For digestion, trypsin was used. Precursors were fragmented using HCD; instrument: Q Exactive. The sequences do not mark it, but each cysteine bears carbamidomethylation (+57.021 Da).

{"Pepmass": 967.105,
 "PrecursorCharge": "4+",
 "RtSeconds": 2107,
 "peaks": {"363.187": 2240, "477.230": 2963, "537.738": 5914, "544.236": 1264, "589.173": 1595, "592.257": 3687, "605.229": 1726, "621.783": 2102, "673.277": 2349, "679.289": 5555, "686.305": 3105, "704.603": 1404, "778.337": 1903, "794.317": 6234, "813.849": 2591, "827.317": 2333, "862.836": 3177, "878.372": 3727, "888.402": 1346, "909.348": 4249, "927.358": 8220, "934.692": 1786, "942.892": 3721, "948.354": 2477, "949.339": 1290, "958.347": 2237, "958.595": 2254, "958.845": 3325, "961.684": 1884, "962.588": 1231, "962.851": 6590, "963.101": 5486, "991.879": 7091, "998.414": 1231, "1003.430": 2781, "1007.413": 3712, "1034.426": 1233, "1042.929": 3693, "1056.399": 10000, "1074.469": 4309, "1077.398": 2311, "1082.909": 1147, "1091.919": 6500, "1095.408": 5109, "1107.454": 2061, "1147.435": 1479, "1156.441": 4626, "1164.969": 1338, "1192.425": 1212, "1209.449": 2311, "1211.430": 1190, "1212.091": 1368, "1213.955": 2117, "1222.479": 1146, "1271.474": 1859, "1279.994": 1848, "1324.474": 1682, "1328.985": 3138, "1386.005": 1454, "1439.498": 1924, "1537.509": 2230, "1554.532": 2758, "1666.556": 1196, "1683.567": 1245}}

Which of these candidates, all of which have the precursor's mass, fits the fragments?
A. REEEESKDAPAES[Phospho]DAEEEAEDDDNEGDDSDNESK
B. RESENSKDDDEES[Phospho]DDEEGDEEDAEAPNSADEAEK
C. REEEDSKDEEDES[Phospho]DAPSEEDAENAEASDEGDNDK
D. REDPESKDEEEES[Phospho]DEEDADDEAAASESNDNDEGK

The peptide is REEEESKDAPAES[Phospho]DAEEEAEDDDNEGDDSDNESK (A).

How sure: secure, 99%
Ion assignments:
y_3+	363.187
y_4+	477.230
b_9++	537.738
b_4+	544.236
y_5+	592.257
y_11++	605.229
b_11++	621.783
b_5+	673.277
y_6+	679.289
b_12++	686.305
b_18+++	704.603
y_7+	794.317
b_15-H3PO4++	813.849
b_14++	827.317
b_15++	862.836
b_16-H3PO4++	878.372
b_7+	888.402
y_8+	909.348
b_16++	927.358
b_17-H3PO4++	942.892
y_9-H2O+	948.354
y_9-NH3+	949.339
precursor-NH3++++	962.851
precursor-NH3++++ 13C	963.101
b_17++	991.879
b_8+	1003.430
b_18-H3PO4++	1007.413
b_19-H3PO4++	1042.929
b_18++	1056.399
b_9+	1074.469
y_10-H2O+	1077.398
b_19-H2O++	1082.909
b_19++	1091.919
y_10+	1095.408
b_20-H3PO4++	1107.454
b_20-H2O++	1147.435
b_20++	1156.441
b_21-H3PO4++	1164.969
y_11-NH3+	1192.425
y_11+	1209.449
b_32+++	1211.430
b_21++	1213.955
b_22-H3PO4++	1222.479
b_22++	1271.474
b_23-H3PO4++	1279.994
y_12+	1324.474
b_23++	1328.985
b_24++	1386.005
y_13+	1439.498
y_14-NH3+	1537.509
y_14+	1554.532
y_15-NH3+	1666.556
y_15+	1683.567